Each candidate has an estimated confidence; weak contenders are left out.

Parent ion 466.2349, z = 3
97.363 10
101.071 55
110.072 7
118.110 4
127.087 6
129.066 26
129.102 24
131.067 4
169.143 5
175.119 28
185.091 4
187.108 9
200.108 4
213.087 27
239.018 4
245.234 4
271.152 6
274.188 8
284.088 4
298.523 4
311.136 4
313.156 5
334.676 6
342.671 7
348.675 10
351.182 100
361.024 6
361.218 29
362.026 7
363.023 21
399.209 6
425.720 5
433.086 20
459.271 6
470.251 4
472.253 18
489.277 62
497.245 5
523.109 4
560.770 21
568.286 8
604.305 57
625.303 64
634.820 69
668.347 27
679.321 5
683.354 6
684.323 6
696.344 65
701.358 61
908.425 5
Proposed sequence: GANRPEAPDQSVR
Probability: 99%
PTMs: none
Calculated monoisotopic mass: 1395.6855 Da
Error: -1.9 ppm
Cleavages seen: 9 of 12
Protein match: 3-hydroxyacyl-CoA dehydrogenase (Pden_2871, A1B611)
Protein's organism: Paracoccus denitrificans
Precursor neutral mass: 1395.683 Da
Assigned peaks:
- 175.12: y1 +R
- 274.19: y2 +V
- 361.22: y3 +S
- 489.28: y4 +Q
- 604.31: y5 +D
- 701.36: y6 +P
- 351.18: y6++
- 634.82: y11++
- 129.07: b2 +GA
- 399.21: b4 +NR
- 200.11: b4++
- 625.30: b6 +PE
- 313.16: b6++
- 696.34: b7 +A
- 348.68: b7++
- 908.43: b9 +PD
- 472.25: y4-NH3
- 683.35: y6-H2O
- 684.32: y6-NH3
- 342.67: y6-NH3++
- 679.32: b7-NH3
- 101.07: a2
- 668.35: a7
- 185.09: int. PD-CO
- 187.11: int. SV
- 213.09: int. PD
- 271.15: int. NR
- 497.25: int. NRPE

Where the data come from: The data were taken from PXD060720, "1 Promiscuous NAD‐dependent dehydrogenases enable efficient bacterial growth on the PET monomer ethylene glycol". Sample: Paracoccus denitrificans SD1. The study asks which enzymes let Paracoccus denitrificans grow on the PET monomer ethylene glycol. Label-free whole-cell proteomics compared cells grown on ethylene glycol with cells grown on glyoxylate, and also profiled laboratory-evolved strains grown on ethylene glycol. Sample details: material: cells. The protease here was trypsin. How were the spectra acquired? On Orbitrap Exploris 480, using HCD.